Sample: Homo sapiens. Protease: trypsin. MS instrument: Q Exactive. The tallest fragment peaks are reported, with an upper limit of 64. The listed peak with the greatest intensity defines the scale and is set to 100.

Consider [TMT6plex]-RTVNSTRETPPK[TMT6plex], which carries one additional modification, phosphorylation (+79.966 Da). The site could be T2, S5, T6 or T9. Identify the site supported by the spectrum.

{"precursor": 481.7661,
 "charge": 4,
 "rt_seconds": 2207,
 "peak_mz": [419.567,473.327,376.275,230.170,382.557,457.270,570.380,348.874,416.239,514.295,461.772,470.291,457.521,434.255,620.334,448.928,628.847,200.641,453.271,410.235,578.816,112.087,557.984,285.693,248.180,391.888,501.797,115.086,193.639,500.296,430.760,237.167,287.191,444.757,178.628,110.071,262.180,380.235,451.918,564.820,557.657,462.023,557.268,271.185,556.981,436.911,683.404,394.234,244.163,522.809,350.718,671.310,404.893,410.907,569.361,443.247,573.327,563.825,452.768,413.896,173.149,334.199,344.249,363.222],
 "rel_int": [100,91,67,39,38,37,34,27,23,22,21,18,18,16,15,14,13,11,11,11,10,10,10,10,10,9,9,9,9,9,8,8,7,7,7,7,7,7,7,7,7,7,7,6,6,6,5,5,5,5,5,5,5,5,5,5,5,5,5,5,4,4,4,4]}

The modification is located at T9, i.e. [TMT6plex]-RTVNSTRET[Phospho]PPK[TMT6plex]. A fit to b7 3+ at 348.874, b8 3+ at 391.888 and b6 2+ at 444.757 is obtained with T9 and not with T6. The ion evidence from b7 3+ at 348.874, b8 3+ at 391.888 and b6 2+ at 444.757 matches a modified T9 and not a modification on S5. The observation of b7 3+ at 348.874, b8 3+ at 391.888 and b6 2+ at 444.757 is consistent with T9 and inconsistent with T2.

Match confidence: 0.95
Fragment ions:
- 376.275: y1
- 473.327: y2
- 237.167: y2 2+
- 570.380: y3
- 285.693: y3 2+
- 193.639: b1 2+
- 244.163: b2 2+
- 350.718: b4 2+
- 394.234: b5 2+
- 444.757: b6 2+
- 522.809: b7 2+
- 348.874: b7 3+
- 391.888: b8 3+
- 563.825: y8-H3PO4 2+
- 470.291: b2-NH3
- 569.361: b3-NH3
- 683.404: b4-NH3
- 514.295: b7-NH3 2+
- 578.816: b8-NH3 2+
- 628.847: b9-H3PO4 2+
- 457.270: parent-H3PO4 4+
- 112.087: immonium R-NH3
- 230.170: cleaved tag
- 457.521: parent-H3PO4 4+ isotope